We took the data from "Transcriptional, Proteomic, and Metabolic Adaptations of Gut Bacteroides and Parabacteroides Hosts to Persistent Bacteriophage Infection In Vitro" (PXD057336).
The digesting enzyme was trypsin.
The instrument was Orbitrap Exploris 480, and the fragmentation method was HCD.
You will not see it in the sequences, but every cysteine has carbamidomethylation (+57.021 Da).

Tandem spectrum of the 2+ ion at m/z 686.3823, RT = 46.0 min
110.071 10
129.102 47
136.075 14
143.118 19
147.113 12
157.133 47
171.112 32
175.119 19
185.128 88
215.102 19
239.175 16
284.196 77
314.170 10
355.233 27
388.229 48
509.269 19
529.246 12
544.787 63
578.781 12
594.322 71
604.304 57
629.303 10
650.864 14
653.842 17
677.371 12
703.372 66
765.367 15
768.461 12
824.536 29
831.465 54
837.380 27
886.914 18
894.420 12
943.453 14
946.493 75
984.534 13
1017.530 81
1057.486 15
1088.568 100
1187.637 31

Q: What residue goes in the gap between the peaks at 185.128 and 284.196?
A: Here the gap is 99.068, a match for valine (V) with its residue mass of 99.068.

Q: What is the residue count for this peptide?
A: It has 14 residues.

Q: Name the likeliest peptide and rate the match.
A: ALVAADKVTDAAAR
Conf.: 0.99

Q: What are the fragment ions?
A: y11 (1088.568) | b2 (185.128) | y10 (1017.530) | b3 (284.196) | y9 (946.493) | y12 2+ (594.322) | y7 (703.372) | y11 2+ (544.787) | y6 (604.304) | y8 (831.465) | y4 (388.229) | a2 (157.133) | internal VA (171.112) | y12 (1187.637) | b4 (355.233) | y1 (175.119) | y10 2+ (509.269) | internal VA-CO (143.118) | y13 2+ (650.864) | b10 (984.534) | b8 (768.461) | prec-H2O 2+ (677.371)

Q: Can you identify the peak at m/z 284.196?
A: The m/z 284.196 peak is b3, meaning the first 3 residues (ALV), charge 1+.

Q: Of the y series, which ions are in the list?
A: y1, y4, y6, y7, y8, y9, y10, y11, y12 and y13.